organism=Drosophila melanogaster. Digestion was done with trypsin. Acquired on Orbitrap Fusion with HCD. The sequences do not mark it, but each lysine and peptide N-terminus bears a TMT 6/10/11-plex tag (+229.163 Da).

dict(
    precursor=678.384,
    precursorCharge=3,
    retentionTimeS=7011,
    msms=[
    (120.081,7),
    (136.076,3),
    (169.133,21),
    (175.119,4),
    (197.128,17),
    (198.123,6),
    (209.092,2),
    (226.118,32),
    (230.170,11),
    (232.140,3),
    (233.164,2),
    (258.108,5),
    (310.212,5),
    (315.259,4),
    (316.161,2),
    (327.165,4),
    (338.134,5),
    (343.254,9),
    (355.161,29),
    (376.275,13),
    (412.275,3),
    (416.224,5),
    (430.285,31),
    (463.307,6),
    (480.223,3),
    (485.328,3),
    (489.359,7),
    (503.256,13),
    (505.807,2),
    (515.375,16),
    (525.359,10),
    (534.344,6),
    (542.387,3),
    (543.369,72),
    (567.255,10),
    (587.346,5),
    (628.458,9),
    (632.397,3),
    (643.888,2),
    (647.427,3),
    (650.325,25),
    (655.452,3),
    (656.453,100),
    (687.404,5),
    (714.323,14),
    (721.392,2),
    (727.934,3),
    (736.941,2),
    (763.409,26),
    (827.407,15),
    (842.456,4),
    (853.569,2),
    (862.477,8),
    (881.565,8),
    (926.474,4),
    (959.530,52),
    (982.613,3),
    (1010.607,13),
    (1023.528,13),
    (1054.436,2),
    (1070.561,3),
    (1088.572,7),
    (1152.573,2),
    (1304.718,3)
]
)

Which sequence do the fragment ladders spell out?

Neutral precursor mass: 2032.130 Da, from m/z 678.384 at charge 3+.

y series from the C-terminal end, starting value H2O + H+ (19.018):
y1 175.119: +156.101 = R
y ion 480.223: +305.104 = unidentified residues
y ion 567.255: +87.032 = S
y ion 714.323: +147.068 = F
y ion 827.407: +113.084 = L/I
y ion 926.474: +99.067 = V
y ion 1023.528: +97.054 = P
y ion 1152.573: +129.045 = E
Taking the last y ion from MH+ leaves 880.56 = unidentified residues

Here is the b series, read from the N-terminus and starting from a proton (1.007):
b1 343.254: +342.247 = L/I with the terminal +229.16
b2 430.285: +87.031 = S
b3 543.369: +113.084 = L/I
b4 656.453: +113.084 = L/I
b6 881.565: +225.112 = possibly P + Q
b7 1010.607: +129.042 = E

From these steps alone: LSLL<225.112>EPVLFS<305.104>R. Each L may be isoleucine.

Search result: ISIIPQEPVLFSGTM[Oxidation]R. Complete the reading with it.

Gap 225.112 -> PQ (225.111)
Gap 305.104 -> GTM[Oxidation] (305.105)
The peptide's calculated mass is 2032.123 Da.

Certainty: firm, 99%
Peak assignments: 656.45 = b_4 | 543.37 = b_3 | 959.53 = y_9-CH4SO | 226.12 = internal-PQ | 430.29 = b_2 | 355.16 = internal-PQE | 763.41 = y_7-CH4SO | 650.33 = y_6-CH4SO | 169.13 = internal-PV-CO | 197.13 = internal-PV | 515.38 = a_3 | 827.41 = y_7 | 714.32 = y_6 | 1010.61 = b_7 | 1023.53 = y_9 | 503.26 = y_5-CH4SO | 230.17 = tag ion | 525.36 = b_3-H2O | 567.26 = y_5 | 343.25 = b_1 | 628.46 = a_4 | 862.48 = y_8-CH4SO | 881.57 = b_6 | 120.08 = F immonium | 1088.57 = y_10-CH4SO | 198.12 = internal-PQ-CO | 416.22 = y_4-CH4SO | 310.21 = internal-PVL | 258.11 = internal-QE | 315.26 = a_1 | 175.12 = y_1 | 926.47 = y_8 | 480.22 = y_4 | 412.28 = b_2-H2O | 982.61 = a_7 | 853.57 = a_6 | 1152.57 = y_10